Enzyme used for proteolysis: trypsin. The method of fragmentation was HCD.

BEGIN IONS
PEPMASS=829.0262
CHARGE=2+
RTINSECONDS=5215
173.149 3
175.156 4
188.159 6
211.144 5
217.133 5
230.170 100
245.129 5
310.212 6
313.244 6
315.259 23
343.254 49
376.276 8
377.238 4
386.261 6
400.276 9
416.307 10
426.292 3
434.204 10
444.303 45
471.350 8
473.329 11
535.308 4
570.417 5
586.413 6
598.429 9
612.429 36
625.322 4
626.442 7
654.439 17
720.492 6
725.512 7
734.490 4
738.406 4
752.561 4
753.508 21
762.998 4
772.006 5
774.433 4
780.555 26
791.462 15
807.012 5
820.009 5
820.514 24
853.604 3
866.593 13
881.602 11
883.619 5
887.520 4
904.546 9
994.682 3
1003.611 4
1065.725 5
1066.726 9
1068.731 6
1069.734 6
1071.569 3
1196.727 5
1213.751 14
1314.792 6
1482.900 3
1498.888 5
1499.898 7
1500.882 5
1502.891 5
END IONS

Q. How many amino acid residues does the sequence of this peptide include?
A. A total of 11 residues.

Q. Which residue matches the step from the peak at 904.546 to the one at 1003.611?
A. The gap is 99.065, which matches valine (V), residue mass 99.068.

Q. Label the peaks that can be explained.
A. 211.144 (int(PL)), 217.133 (int(PF-CO)), 230.170 (whole tag), 245.129 (int(PF)), 310.212 (int(PLV)), 315.259 (a1), 343.254 (b1), 416.307 (a2), 426.292 (b2-H2O), 434.204 (y4), 444.303 (b2), 471.350 (int(LK[TMT6plex])), 570.417 (int(VLK[TMT6plex])), 612.429 (b7++), 626.442 (a4), 654.439 (b4), 725.512 (a5), 734.490 (b9++), 753.508 (b5), 762.998 (b10++), 774.433 (y5-NH3), 780.555 (int(PLVLK[TMT6plex])), 791.462 (y5), 820.514 (p-NH3++), 866.593 (b6), 887.520 (y6-NH3), 904.546 (y6), 1003.611 (y7), 1196.727 (y9-NH3), 1213.751 (y9), 1314.792 (y10)

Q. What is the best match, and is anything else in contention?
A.
1) [TMT6plex]-LTPLVLK[TMT6plex]PFGN (99%)

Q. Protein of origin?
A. Delta(14)-sterol reductase LBR (Lbr, Q3U9G9, Mus musculus), residues 127 to 137.

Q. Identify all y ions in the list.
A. y4, y5, y6, y7, y9 and y10.

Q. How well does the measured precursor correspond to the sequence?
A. The deviation from the calculated m/z of 829.0263 is -0.1 ppm.

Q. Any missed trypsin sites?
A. Missed sites: 0.